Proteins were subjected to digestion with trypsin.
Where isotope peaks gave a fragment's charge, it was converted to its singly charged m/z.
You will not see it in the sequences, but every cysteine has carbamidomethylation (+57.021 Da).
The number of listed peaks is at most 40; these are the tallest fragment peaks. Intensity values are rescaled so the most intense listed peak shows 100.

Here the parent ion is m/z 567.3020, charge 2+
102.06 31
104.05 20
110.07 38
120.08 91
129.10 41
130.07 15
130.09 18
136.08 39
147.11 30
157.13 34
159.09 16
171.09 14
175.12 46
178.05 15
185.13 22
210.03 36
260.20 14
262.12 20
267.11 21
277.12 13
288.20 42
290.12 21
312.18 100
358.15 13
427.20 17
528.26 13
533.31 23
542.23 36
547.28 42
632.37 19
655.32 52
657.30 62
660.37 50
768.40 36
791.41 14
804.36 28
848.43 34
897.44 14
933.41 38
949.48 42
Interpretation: ALTGMLGSDLR, firm
Modified residues: none; Explained intensity: 29%; Measured neutral mass: 1132.589 Da
Peaks accounted for:
175.12,y1
288.20,y2
547.28,y5
660.37,y6
791.41,y7
848.43,y8
949.48,y9
185.13,b2
157.13,a2
290.12,int. TGM
104.05,M immonium